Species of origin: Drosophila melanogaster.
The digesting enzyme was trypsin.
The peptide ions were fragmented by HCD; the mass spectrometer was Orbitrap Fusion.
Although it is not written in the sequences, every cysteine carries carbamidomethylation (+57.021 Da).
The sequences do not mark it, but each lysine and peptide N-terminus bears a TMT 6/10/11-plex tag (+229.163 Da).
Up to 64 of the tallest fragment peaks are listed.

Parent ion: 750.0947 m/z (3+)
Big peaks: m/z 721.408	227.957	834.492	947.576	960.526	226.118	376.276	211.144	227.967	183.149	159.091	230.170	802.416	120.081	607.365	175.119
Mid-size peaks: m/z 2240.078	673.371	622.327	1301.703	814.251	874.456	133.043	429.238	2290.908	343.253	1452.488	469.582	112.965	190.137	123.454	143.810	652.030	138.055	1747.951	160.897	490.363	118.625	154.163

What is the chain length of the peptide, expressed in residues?
It contains 17 residues.

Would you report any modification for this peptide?
The answer is no.

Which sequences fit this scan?
IYTNLLPLMPQIAFTQR
Confidence: almost certain, 99%

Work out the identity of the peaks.
120.08 → imm. F
175.12 → y1
230.17 → tag ion
343.25 → b1
607.37 → b3
622.33 → y5
721.41 → b4
834.49 → b5
947.58 → b6
960.53 → y8
1301.70 → y11

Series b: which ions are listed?
b1, b3, b4, b5 and b6.

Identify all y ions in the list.
y1, y5, y8 and y11.

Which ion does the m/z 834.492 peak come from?
Peak at m/z 834.492, assigned b5: the first 5 residues (IYTNL), charge 1+.

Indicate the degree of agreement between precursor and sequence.
Using the theoretical m/z of 750.0957, one obtains an error of -1.3 ppm.